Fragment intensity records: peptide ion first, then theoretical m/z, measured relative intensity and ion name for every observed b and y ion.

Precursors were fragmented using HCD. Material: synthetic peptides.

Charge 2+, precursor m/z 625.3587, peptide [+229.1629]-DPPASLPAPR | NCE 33
175.12 (3) "y1"
272.17 (3) "y2"
345.20 (100) "b1"
404.74 (2) "y8(2+)"
440.26 (5) "y4"
442.25 (3) "b2"
453.26 (17) "y9(2+)"
610.34 (2) "b4"
640.38 (1) "y6"
697.37 (3) "b5"
808.47 (3) "y8"
810.46 (5) "b6"
905.52 (40) "y9"
978.55 (3) "b8"

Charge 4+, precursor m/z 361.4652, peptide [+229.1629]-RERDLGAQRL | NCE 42
132.10 (13) "y1"
193.64 (30) "b1(2+)"
224.48 (47) "b3(3+)"
258.16 (17) "b2(2+)"
262.82 (100) "b4(3+)"
288.20 (30) "y2"
300.51 (7) "b5(3+)"
310.18 (20) "y8(3+)"
319.52 (20) "b6(3+)"
336.21 (27) "b3(2+)"
343.20 (7) "b7(3+)"
385.89 (13) "b8(3+)"
386.27 (7) "b1"
393.72 (20) "b4(2+)"
416.26 (50) "y3"
450.27 (17) "b5(2+)"
464.77 (10) "y8(2+)"
478.78 (33) "b6(2+)"
487.30 (33) "y4"
514.30 (13) "b7(2+)"
515.31 (23) "b2"
529.29 (7) "y9(2+)"
544.32 (83) "y5"
657.40 (10) "y6"

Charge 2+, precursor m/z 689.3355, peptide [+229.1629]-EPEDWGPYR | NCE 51
175.12 (83) "y1"
338.18 (4) "y2"
359.21 (100) "b1"
435.24 (10) "y3"
456.27 (10) "b2"
492.26 (20) "y4"
585.31 (15) "b3"
678.34 (43) "y5"
700.34 (60) "b4"
943.44 (3) "b6"
1019.46 (4) "y8"

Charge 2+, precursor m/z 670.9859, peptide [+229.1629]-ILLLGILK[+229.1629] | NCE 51
343.25 (100) "b1"
376.28 (29) "y1"
456.34 (80) "b2"
489.36 (18) "y2"
569.42 (34) "b3"
602.44 (3) "y3"
659.47 (8) "y4"
682.51 (9) "b4"
739.53 (11) "b5"
772.55 (3) "y5"

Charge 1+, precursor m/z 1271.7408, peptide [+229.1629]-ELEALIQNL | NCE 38
359.21 (38) "b1"
472.30 (23) "b2"
601.34 (83) "b3"
672.38 (100) "b4"
785.46 (59) "b5"
898.54 (13) "b6"
1026.60 (3) "b7"
1140.65 (2) "b8"

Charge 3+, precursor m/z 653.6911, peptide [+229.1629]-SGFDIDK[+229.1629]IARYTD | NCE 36
235.09 (11) "y2"
317.20 (7) "b1"
374.22 (4) "b2"
548.32 (100) "y7(2+)"
554.26 (4) "y4"
605.84 (7) "y8(2+)"
611.35 (43) "b7(2+)"
636.32 (79) "b4"
662.38 (86) "y9(2+)"
667.89 (21) "b8(2+)"
703.41 (14) "b9(2+)"
738.38 (4) "y6"
821.94 (7) "y12(2+)"
864.43 (25) "b6"

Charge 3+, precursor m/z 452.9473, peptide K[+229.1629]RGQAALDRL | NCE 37
132.10 (7) "y1"
257.69 (8) "b2(2+)"
286.20 (13) "b3(2+)"
288.20 (43) "y2"
350.23 (4) "b4(2+)"
385.75 (12) "b5(2+)"
403.23 (14) "y3"
421.26 (36) "b6(2+)"
477.81 (22) "b7(2+)"
516.31 (18) "y4"
535.32 (100) "b8(2+)"
587.35 (24) "y5"
658.39 (22) "y6"
786.45 (4) "y7"
843.47 (11) "y8"

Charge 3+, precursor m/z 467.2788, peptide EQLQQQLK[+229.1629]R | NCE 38
175.12 (21) "y1"
258.11 (7) "b2"
266.69 (7) "y2(2+)"
323.23 (12) "y3(2+)"
387.26 (22) "y4(2+)"
451.29 (58) "y5(2+)"
515.32 (92) "y6(2+)"
532.38 (1) "y2"
571.86 (100) "y7(2+)"
635.89 (3) "y8(2+)"
645.46 (1) "y3"
773.52 (1) "y4"
901.58 (1) "y5"